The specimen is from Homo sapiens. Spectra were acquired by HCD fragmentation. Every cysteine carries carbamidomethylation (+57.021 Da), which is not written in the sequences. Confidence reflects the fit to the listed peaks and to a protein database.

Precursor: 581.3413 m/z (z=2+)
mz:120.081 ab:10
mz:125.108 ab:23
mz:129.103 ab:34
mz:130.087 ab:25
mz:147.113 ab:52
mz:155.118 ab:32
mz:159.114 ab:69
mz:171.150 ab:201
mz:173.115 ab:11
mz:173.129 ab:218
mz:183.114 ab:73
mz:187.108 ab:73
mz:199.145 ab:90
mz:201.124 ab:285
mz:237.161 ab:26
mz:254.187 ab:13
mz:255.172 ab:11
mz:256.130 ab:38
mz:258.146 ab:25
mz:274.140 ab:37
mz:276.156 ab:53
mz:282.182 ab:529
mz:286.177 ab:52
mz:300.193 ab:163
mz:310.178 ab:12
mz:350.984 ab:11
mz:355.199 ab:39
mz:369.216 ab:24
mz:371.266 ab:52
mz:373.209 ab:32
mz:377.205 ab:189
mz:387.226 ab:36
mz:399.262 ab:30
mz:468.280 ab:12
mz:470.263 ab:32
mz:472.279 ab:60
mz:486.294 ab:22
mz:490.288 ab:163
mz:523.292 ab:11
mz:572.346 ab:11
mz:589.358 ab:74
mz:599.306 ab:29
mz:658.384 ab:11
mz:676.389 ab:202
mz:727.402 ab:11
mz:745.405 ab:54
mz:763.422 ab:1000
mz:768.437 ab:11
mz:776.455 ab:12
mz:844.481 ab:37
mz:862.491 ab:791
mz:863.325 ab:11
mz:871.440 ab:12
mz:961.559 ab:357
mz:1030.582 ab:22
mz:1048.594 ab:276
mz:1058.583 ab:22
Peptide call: LSVVSSVLTEK
Confidence: confident
Monoisotopic mass: 1160.6653 Da | Precursor mass error: +2.4 ppm | Explained intensity: 94% | Bonds covered: 10 of 10 | Protein: Hemoglobin subunit zeta (HBZ, P02008) | Observed mass: 1160.668 Da
Fragment ions:
| m/z | ion |
|---|---|
| 129.103 | y1-H2O |
| 130.087 | y1-NH3 |
| 147.113 | y1 |
| 159.114 | SV-CO internal |
| 171.150 | VV-CO internal |
| 173.129 | a2 |
| 183.114 | b2-H2O |
| 187.108 | SV internal |
| 199.145 | VV internal |
| 201.124 | b2 |
| 256.130 | VSS-H2O internal |
| 258.146 | y2-H2O |
| 274.140 | VSS internal |
| 276.156 | y2 |
| 282.182 | b3-H2O |
| 286.177 | y5-H2O^2 |
| 300.193 | b3 |
| 371.266 | a4 |
| 373.209 | y7-H2O^2 |
| 377.205 | y3 |
| 387.226 | SSVL internal |
| 399.262 | b4 |
| 468.280 | b5-H2O |
| 472.279 | y4-H2O |
| 486.294 | b5 |
| 490.288 | y4 |
| 589.358 | y5 |
| 658.384 | y6-H2O |
| 676.389 | y6 |
| 745.405 | y7-H2O |
| 763.422 | y7 |
| 844.481 | y8-H2O |
| 862.491 | y8 |
| 961.559 | y9 |
| 1030.582 | y10-H2O |
| 1048.594 | y10 |